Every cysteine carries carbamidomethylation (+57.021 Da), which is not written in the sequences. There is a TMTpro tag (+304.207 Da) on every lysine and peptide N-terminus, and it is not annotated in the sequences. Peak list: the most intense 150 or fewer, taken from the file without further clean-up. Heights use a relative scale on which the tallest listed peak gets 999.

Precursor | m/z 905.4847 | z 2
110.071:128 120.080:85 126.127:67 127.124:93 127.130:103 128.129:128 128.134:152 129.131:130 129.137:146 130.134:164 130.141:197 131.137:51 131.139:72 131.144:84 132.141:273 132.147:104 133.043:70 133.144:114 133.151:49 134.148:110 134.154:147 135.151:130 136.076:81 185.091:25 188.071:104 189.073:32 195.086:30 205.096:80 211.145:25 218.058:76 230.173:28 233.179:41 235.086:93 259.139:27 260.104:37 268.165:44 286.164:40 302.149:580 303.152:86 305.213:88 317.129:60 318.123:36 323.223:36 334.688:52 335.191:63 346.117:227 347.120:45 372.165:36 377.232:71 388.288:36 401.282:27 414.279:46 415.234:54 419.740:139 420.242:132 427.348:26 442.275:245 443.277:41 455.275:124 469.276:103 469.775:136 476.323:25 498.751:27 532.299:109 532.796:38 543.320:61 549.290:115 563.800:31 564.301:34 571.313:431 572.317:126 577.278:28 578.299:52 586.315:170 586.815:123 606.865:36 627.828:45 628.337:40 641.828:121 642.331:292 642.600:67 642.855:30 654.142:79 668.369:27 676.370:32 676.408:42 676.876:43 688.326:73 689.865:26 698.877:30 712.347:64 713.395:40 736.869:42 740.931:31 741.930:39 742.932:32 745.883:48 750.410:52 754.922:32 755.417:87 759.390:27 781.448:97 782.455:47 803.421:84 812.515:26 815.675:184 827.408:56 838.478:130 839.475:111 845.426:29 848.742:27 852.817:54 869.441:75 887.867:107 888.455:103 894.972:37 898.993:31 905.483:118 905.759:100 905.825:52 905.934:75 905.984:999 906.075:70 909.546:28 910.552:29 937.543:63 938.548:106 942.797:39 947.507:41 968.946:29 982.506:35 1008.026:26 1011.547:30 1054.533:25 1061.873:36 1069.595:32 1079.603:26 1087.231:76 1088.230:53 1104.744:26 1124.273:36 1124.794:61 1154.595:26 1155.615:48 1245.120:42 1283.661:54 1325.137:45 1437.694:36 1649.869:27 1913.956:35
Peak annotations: 110.071 (immonium H), 126.127 (reporter ion), 127.124 (reporter ion), 127.130 (reporter ion), 128.129 (reporter ion), 128.134 (reporter ion), 129.131 (reporter ion), 129.137 (reporter ion), 130.134 (reporter ion), 130.141 (reporter ion), 131.137 (reporter ion), 131.139 (reporter ion), 131.144 (reporter ion), 132.141 (reporter ion), 132.147 (reporter ion), 133.043 (immonium C(cam)), 133.144 (reporter ion), 133.151 (reporter ion), 134.148 (reporter ion), 134.154 (reporter ion), 135.151 (reporter ion), 205.096 (y1), 268.165 (internal PIG), 302.149 (y2), 303.152 (y2 iso1), 305.213 (tag ion), 317.129 (internal GVC), 346.117 (internal CGQ), 347.120 (internal CGQ iso1), 414.279 (a1), 415.234 (y3), 442.275 (b1), 443.277 (b1 iso1), 469.276 (b6^2+), 543.320 (a2), 549.290 (b7^2+), 571.313 (b2), 572.317 (b2 iso1), 641.828 (b9^2+), 668.369 (b3), 689.865 (b10-NH3^2+), 713.395 (y6), 754.922 (b11^2+), 781.448 (b4), 782.455 (b4 iso1), 838.478 (b5), 839.475 (b5 iso1), 905.483 (p^2+), 909.546 (a6), 910.552 (a6 iso1), 937.543 (b6), 1154.595 (b8)
Rank 1: HEPIGVCGQIIPW, very strong
Mass error: -1.1 ppm
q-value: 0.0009
Order not shown by the fragments: none

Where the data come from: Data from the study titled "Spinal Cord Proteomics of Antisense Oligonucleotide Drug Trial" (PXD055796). The sample originates from Homo sapiens. Recorded for this sample: run type: fraction series; material: spinal cord tissue; extract: high-pH reversed-phase peptide fraction; fraction: 87. Proteolysis was carried out with trypsin. The fragmentation method was HCD, and the measurements were made on Orbitrap Astral.